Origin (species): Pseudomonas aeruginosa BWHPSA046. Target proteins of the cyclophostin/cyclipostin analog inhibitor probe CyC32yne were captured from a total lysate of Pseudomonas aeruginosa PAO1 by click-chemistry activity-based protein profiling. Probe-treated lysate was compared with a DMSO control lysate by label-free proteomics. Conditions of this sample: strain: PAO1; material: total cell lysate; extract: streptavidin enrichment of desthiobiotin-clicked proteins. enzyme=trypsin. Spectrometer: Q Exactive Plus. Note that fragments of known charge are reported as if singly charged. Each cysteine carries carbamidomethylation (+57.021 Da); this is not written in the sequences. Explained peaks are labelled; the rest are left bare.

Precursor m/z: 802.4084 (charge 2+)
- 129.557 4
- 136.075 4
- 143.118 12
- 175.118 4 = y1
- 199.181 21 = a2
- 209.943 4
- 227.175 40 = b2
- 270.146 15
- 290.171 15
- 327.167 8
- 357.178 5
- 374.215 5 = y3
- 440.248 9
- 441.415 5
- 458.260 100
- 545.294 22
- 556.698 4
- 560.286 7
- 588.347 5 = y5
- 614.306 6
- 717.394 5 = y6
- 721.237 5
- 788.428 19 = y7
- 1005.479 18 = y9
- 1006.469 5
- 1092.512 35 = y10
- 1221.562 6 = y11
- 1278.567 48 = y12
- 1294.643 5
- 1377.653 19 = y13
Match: ILVGESGCAETLAQR
Posterior probability: 99%
Alternative assignments: none in contention
Mods: only the fixed ones | Chemical formula: C66H114N20O24S | Calculated mass: 1602.8036 Da | Explained intensity: 49% | Backbone bonds with an ion: 10 of 14 | Protein: Denitrification regulatory protein NirQ (nirQ, Q51481) | Residues: 177-191 | Precursor neutral mass: 1602.802 Da